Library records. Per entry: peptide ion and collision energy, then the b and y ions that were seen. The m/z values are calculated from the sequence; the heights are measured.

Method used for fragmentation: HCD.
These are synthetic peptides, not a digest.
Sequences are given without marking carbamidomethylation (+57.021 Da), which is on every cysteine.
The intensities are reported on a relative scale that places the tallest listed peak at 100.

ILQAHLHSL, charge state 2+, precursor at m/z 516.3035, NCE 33
918.516[54] "y8"
900.505[9] "b8"
813.473[13] "b7"
805.432[95] "y7"
677.373[98] "y6"
676.414[20] "b6"
606.336[60] "y5"
563.330[39] "b5"
469.277[34] "y4"
459.761[96] "y8(2+)"
450.756[38] "b8(2+)"
426.271[8] "b4"
407.240[19] "b7(2+)"
403.219[39] "y7(2+)"
356.193[100] "y3"
355.234[28] "b3"
339.190[12] "y6(2+)"
303.672[6] "y5(2+)"
227.175[72] "b2"
219.134[50] "y2"
132.102[15] "y1"
110.071[28] "imm(H)"

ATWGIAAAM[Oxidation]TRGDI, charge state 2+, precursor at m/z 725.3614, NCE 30
1277.631[5] "y12"
1091.551[38] "y11"
1034.530[17] "y10"
921.446[100] "y9"
850.409[56] "y8"
779.372[34] "y7"
708.334[13] "y6"
671.351[5] "b7"
639.319[11] "y12(2+)"
561.299[10] "y5"
529.277[10] "b5"
460.251[4] "y4"
416.193[34] "b4"
173.092[4] "b2"

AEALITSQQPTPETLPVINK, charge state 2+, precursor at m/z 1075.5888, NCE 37
1208.688[15] "y11"
1010.588[13] "y9"
814.430[2] "b8"
784.493[4] "y7"
683.445[8] "y6"
570.361[86] "y5"
498.292[9] "b5"
473.308[2] "y4"
385.208[37] "b4"
374.240[28] "y3"
272.124[100] "b3"
261.156[32] "y2"
201.087[52] "b2"
147.113[9] "y1"

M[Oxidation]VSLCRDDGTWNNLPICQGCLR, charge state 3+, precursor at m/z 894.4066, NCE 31
1344.651[4] "y11"
1337.561[4] "b11"
1230.608[5] "y10"
1218.054[5] "y20(2+)"
1151.482[6] "b10"
1116.565[6] "y9"
1003.481[100] "y8"
906.428[4] "y7"
888.396[4] "b15(2+)"
839.869[8] "b14(2+)"
793.344[17] "y6"
783.327[3] "b13(2+)"
726.306[5] "b12(2+)"
505.255[7] "y4"
502.244[15] "y8(2+)"
247.111[6] "b2"
175.119[9] "y1"

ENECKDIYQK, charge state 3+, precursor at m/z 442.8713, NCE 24
1052.435[1] "b8"
954.471[1] "y7"
889.372[1] "b7"
794.441[2] "y6"
776.288[2] "b6"
666.346[19] "y5"
661.261[1] "b5"
599.282[17] "y9(2+)"
551.319[19] "y4"
542.261[23] "y8(2+)"
477.739[43] "y7(2+)"
438.235[100] "y3"
397.724[21] "y6(2+)"
388.648[1] "b6(2+)"
373.135[1] "b3"
333.676[1] "y5(2+)"
276.163[3] "y4(2+)"
275.171[15] "y2"
244.093[3] "b2"
219.621[7] "y3(2+)"
147.113[20] "y1"
138.089[1] "y2(2+)"

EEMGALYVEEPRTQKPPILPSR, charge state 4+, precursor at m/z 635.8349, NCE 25
955.528[11] "y16(2+)"
873.997[21] "y15(2+)"
824.462[23] "y14(2+)"
779.477[8] "y7"
761.416[41] "y20(3+)"
759.941[6] "y13(2+)"
717.736[70] "y19(3+)"
698.728[26] "y18(3+)"
695.420[10] "y12(2+)"
682.425[4] "y6"
675.049[81] "y17(3+)"
637.355[100] "y16(3+)"
583.000[46] "y15(3+)"
549.977[15] "y14(3+)"
506.963[5] "y13(3+)"
463.949[3] "y12(3+)"
390.242[33] "y7(2+)"
390.133[3] "b3"
259.092[25] "b2"
175.119[6] "y1"

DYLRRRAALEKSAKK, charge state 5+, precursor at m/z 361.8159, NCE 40
704.384[10] "b5"
690.414[18] "y6"
622.847[39] "b10(2+)"
558.325[29] "b9(2+)"
551.341[15] "y10(2+)"
501.783[32] "b8(2+)"
466.265[17] "b7(2+)"
458.265[41] "b11(3+)"
433.277[68] "y4"
430.746[7] "b6(2+)"
419.930[11] "y11(3+)"
415.567[26] "b10(3+)"
372.553[15] "b9(3+)"
367.896[37] "y10(3+)"
346.245[39] "y3"
345.711[11] "y6(2+)"
334.858[33] "b8(3+)"
311.179[10] "b7(3+)"
287.500[18] "b6(3+)"
279.098[20] "b2"
275.208[71] "y2"
217.142[17] "y4(2+)"
173.626[11] "y3(2+)"
147.113[100] "y1"

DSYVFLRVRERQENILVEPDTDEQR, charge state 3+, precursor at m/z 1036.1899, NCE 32
1338.175[30] "b22(2+)"
1230.138[30] "b20(2+)"
1172.624[7] "b19(2+)"
1124.098[27] "b18(2+)"
989.417[9] "y8"
921.453[28] "y15(2+)"
896.958[7] "b14(2+)"
860.374[43] "y7"
839.937[14] "b13(2+)"
775.415[11] "b12(2+)"
711.386[15] "b11(2+)"
648.295[100] "y5"
612.266[7] "b5"
432.220[85] "y3"
303.178[83] "y2"
175.119[40] "y1"

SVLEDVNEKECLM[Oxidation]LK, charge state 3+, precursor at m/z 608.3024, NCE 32
1394.665[3] "y11"
1279.638[2] "y10"
1180.570[11] "y9"
1066.527[7] "y8"
937.485[13] "y7"
818.900[100] "y13(2+)"
809.390[17] "y6"
762.358[48] "y12(2+)"
697.836[48] "y11(2+)"
680.347[9] "y5"
640.323[23] "y10(2+)"
590.789[17] "y9(2+)"
572.280[2] "b10(2+)"
533.767[2] "y8(2+)"
520.316[5] "y4"
469.246[3] "y7(2+)"
429.234[9] "b4"
407.232[8] "y3"
300.192[8] "b3"
260.197[13] "y2"
187.108[90] "b2"
147.113[14] "y1"

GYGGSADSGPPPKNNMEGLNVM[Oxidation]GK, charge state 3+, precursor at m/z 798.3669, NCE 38
1544.756[11] "y14"
1447.703[11] "y13"
1222.555[11] "y11"
994.470[10] "y9"
893.435[14] "y17(2+)"
863.429[15] "y8"
821.408[20] "y15(2+)"
772.882[40] "y14(2+)"
734.387[25] "y7"
724.355[11] "y13(2+)"
677.365[7] "y6"
564.281[28] "y5"
450.238[30] "y4"
351.170[100] "y3"
335.135[8] "b4"
278.114[31] "b3"
221.092[70] "b2"
204.134[56] "y2"
147.113[23] "y1"

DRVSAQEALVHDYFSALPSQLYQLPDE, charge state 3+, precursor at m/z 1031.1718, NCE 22
1366.688[83] "b24(2+)"
1310.146[28] "b23(2+)"
1302.658[7] "y11"
1246.116[19] "b22(2+)"
1189.573[28] "y10"
1164.585[20] "b21(2+)"
1108.043[10] "b20(2+)"
951.971[100] "b17(2+)"
895.429[20] "b16(2+)"
859.910[2] "b15(2+)"
816.394[7] "b14(2+)"
764.346[3] "y6"
601.283[6] "y5"
473.224[22] "y4"
360.140[94] "y3"

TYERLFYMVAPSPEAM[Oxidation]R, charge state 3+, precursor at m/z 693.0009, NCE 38
1203.587[20] "b9"
1104.518[87] "b8"
1104.518[87] "y10"
973.478[100] "b7"
973.477[100] "y9"
874.409[16] "y8"
810.414[93] "b6"
803.372[69] "y7"
706.319[24] "y6"
663.346[11] "b5"
619.287[66] "y5"
550.262[17] "b4"
522.234[9] "y4"
487.243[4] "b7(2+)"
487.242[4] "y9(2+)"
402.189[10] "y7(2+)"
393.191[17] "y3"
353.663[4] "y6(2+)"
310.147[38] "y5(2+)"
265.118[5] "b2"
175.119[40] "y1"